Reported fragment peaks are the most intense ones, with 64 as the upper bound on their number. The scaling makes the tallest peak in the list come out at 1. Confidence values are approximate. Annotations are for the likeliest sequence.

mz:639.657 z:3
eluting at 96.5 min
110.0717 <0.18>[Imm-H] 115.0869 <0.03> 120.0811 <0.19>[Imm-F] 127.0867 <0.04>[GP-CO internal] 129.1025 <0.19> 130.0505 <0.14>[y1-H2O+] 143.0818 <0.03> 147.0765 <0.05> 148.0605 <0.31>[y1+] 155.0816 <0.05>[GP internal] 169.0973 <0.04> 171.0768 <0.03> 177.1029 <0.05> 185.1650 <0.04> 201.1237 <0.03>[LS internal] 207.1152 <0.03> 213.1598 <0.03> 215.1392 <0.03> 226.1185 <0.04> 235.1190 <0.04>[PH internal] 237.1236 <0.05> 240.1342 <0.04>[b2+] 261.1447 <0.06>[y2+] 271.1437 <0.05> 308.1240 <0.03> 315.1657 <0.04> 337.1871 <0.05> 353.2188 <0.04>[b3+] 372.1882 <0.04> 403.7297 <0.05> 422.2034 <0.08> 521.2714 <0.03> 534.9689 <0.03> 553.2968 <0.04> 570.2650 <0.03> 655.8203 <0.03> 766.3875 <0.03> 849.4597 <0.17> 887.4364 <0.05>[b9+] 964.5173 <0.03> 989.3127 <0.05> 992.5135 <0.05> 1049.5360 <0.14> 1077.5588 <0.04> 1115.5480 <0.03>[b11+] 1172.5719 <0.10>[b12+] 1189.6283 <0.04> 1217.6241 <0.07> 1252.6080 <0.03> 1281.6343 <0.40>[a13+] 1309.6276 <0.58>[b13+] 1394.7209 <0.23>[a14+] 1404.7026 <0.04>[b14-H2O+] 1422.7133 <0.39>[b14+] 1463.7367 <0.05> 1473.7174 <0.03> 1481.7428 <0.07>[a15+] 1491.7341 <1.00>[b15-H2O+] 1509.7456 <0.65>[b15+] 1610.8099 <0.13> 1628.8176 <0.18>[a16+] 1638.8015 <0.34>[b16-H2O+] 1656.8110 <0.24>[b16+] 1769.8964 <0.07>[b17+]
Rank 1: (pyro)-QKLGPHAGDVEGHLSFLE
Assignment confidence: very high
Modifications: cyclisation to pyroglutamate on the N-terminus
Theoretical neutral mass: 1915.9428 Da
Share of listed intensity explained: 74%
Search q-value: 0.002
Species: Homo sapiens
Residues the ladder does not order: Q1-K2, G4-D9, V10-E11

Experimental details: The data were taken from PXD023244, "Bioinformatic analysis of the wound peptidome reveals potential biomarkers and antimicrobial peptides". The sample originates from Homo sapiens. Recorded for this sample: material: wound fluid; method: Q Exactive HF-X, label free, data-dependent acquisition. Enzyme field: none; sample not digested.